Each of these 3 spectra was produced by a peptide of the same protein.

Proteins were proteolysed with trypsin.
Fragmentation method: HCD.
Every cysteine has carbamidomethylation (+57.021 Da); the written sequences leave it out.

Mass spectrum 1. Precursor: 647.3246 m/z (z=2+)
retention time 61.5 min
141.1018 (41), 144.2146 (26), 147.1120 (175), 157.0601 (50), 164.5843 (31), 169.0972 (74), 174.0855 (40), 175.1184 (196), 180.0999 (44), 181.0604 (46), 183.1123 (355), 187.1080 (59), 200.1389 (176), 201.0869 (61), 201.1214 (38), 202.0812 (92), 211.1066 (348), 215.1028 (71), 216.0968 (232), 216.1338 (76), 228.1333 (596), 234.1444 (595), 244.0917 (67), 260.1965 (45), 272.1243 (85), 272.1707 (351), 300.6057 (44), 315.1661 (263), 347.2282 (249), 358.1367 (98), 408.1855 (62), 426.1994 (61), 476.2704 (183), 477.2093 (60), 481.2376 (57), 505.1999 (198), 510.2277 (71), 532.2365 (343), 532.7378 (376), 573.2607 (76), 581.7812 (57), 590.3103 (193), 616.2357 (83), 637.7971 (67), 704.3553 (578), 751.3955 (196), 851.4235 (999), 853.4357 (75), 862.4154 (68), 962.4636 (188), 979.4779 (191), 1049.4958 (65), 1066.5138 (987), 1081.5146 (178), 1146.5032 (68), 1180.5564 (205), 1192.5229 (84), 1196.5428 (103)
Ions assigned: 147.1120 [y1]; 234.1444 [y2]; 347.2282 [y3]; 476.2704 [y4]; 590.3103 [y5]; 704.3553 [y6]; 851.4235 [y7]; 979.4779 [y8]; 1066.5138 [y9]; 1180.5564 [y10]; 228.1333 [b2]; 315.1661 [b3]; 216.1338 [y2-H2O]; 962.4636 [y8-NH3]; 481.2376 [y8-H2O^2]; 1049.4958 [y9-NH3]; 581.7812 [y10-H2O^2]; 211.1066 [b2-NH3]; 426.1994 [b4-NH3]; 573.2607 [b5-NH3]; 200.1389 [a2]; 174.0855 [int(NS-CO)]; 183.1123 [int(IS-H2O)]; 201.1214 [int(IS)]; 202.0812 [int(NS)]; 216.0968 [int(SQ)]; 244.0917 [int(NE)]; 358.1367 [int(NNE)]; 477.2093 [int(NSQF)]; 505.1999 [int(FNNE)]
Peptide call: LNSQFNNEISK 0.99

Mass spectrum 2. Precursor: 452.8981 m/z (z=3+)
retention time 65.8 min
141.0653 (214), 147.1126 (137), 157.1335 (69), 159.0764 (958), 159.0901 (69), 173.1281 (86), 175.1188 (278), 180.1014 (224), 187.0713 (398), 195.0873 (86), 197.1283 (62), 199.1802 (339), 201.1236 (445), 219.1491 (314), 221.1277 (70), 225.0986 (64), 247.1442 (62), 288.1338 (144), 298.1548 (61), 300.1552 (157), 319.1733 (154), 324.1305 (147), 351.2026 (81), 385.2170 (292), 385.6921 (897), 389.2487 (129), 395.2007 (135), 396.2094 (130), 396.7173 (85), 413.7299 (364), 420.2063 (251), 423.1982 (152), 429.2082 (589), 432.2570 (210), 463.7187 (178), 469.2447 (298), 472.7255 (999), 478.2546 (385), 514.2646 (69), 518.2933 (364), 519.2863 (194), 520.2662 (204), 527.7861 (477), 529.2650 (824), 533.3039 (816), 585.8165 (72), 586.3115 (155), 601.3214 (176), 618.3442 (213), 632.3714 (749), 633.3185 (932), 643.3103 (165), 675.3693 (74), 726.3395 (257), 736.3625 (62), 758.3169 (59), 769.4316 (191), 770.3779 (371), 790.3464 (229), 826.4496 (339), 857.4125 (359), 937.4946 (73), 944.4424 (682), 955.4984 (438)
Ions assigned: 175.1188 [y1]; 389.2487 [y3]; 518.2933 [y4]; 633.3185 [y5]; 770.3779 [y6]; 385.6921 [y6^2]; 857.4125 [y7]; 429.2082 [y7^2]; 944.4424 [y8]; 472.7255 [y8^2]; 529.2650 [y9^2]; 187.0713 [b2]; 300.1552 [b3]; 463.7187 [y8-H2O^2]; 520.2662 [y9-H2O^2]; 159.0764 [a2]; 173.1281 [int(LS-CO)]; 201.1236 [int(LS)]; 225.0986 [int(SH)]
Peptide call: DAILSSHDETLR 0.99

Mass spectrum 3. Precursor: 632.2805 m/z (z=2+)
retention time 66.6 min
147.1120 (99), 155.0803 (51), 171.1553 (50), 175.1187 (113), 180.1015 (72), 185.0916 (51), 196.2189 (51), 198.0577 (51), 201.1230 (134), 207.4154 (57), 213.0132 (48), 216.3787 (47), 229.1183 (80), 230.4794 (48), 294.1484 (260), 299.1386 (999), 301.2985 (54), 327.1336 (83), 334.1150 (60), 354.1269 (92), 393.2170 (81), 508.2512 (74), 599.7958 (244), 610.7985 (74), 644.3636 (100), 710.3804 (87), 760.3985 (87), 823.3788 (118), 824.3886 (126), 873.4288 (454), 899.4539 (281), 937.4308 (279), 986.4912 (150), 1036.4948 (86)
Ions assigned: 147.1120 [y1]; 294.1484 [y2]; 393.2170 [y3]; 823.3788 [y7]; 937.4308 [y8]; 327.1336 [b2]; 644.3636 [y6-CH4SO]; 873.4288 [y8-CH4SO]; 1036.4948 [y9-CH4SO]; 299.1386 [a2]; 201.1230 [int(SL)]; 229.1183 [int(LD)]
Peptide call: YYNDSLDVM[Oxidation]K 0.99

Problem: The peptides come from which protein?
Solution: Hypthetical protein (Bd2100, Q6MLB4, Bdellovibrio bacteriovorus).

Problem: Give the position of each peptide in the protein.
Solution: DAILSSHDETLR (175-186), LNSQFNNEISK (294-304), YYNDSLDVMK (418-427).

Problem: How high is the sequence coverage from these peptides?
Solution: They cover 6% of the protein, 33 of its 558 residues.